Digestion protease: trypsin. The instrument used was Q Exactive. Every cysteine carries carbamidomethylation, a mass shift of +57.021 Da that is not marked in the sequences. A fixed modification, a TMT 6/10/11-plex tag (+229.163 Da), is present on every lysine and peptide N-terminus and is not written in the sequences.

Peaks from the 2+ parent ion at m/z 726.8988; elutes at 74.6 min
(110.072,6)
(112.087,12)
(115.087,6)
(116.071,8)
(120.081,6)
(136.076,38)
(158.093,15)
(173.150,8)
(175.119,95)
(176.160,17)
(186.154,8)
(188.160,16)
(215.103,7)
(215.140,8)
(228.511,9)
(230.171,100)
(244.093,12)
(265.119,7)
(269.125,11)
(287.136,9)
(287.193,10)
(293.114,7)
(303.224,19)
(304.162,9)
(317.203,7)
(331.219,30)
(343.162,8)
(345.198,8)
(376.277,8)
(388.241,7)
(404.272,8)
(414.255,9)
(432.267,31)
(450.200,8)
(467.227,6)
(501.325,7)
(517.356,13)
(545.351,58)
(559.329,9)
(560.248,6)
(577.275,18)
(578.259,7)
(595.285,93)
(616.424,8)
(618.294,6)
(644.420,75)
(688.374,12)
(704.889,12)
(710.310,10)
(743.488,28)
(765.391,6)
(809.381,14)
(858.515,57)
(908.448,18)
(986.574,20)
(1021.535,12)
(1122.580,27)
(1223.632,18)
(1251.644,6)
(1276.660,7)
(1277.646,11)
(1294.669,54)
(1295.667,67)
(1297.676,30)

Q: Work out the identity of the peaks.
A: {"175.119": "y1 +R", "304.162": "y2 +E", "467.227": "y3 +Y", "595.285": "y4 +Q", "710.310": "y5 +D", "809.381": "y6 +V", "908.448": "y7 +V", "1021.535": "y8 +L", "1122.580": "y9 +T", "331.219": "b1 +T", "432.267": "b2 +T", "545.351": "b3 +L", "644.420": "b4 +V", "743.488": "b5 +V", "858.515": "b6 +D", "986.574": "b7 +Q", "158.093": "y1-NH3", "287.136": "y2-NH3", "450.200": "y3-NH3", "577.275": "y4-H2O", "578.259": "y4-NH3", "414.255": "b2-H2O", "303.224": "a1", "404.272": "a2", "517.356": "a3", "616.424": "a4", "215.103": "int(VD)", "215.140": "int(TL)", "244.093": "int(DQ)", "265.119": "int(YE-CO)", "293.114": "int(YE)", "343.162": "int(VDQ)", "112.087": "imm. R-NH3", "136.076": "imm. Y", "230.171": "tag ion"}

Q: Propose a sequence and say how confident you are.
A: TTLVVDQYER - firm

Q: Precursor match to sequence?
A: The theoretical value, m/z 726.8984, yields a relative error of +0.5 ppm.